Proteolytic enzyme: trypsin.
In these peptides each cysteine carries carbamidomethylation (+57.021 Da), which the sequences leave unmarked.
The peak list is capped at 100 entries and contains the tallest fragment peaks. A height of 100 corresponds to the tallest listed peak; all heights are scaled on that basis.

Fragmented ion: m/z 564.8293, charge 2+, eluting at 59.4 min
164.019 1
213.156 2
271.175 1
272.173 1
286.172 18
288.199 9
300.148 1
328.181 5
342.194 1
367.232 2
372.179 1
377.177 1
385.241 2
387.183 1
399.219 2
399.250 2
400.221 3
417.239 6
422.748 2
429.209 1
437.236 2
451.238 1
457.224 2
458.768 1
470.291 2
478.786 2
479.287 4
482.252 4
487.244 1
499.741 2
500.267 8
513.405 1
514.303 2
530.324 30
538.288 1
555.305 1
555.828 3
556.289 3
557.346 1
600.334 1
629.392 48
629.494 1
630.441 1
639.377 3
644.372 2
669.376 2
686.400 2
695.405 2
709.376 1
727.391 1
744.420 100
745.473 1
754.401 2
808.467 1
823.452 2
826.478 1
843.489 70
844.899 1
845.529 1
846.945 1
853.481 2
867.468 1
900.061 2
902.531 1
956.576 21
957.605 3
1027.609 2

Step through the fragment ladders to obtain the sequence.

The precursor has m/z 564.8293 and charge 2+, which gives a neutral mass of 1127.644 Da.

y-ion ladder, read starting at the C-terminus, from H2O plus a proton (19.018):
y2 288.199: +269.181 = a mass that would fit L/I + R
y3 417.239: +129.040 = E
y4 530.324: +113.085 = L/I
y5 629.392: +99.068 = V
y6 744.420: +115.028 = D
y7 843.489: +99.069 = V
y8 956.576: +113.087 = L/I
y9 1027.609: +71.033 = A
Delta mass, final y ion to intact peptide (MH+): 101.04 = T

b series, N-terminal end first, starting from the mass of a proton (1.007):
b? 286.172: +285.165 = a mass that would fit V + W
b? 385.241: +99.069 = V
b? 500.267: +115.026 = D

That gives TALVDVLE<269.181>; these steps do not settle the rest. Read L as L or I.

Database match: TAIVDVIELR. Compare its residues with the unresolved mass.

269.181 = LR (calculated 269.185)
Total: 1127.655 Da calculated, 1127.644 Da from the precursor.

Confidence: confident
What each peak is:
IV internal 213.156
y2-NH3 271.175
b3 286.172
y2 288.199
IVD internal 328.181
b4-H2O 367.232
b4 385.241
AIVD internal 399.219
y3-NH3 400.221
y3 417.239
DVIE internal 457.224
y8(2+) 478.786
b5-H2O 482.252
b5 500.267
y9(2+) 514.303
y4 530.324
precursor-H2O(2+) 555.828
y5 629.392
y6-NH3 727.391
y6 744.420
b8-H2O 823.452
y7-NH3 826.478
y7 843.489
y8 956.576
y9 1027.609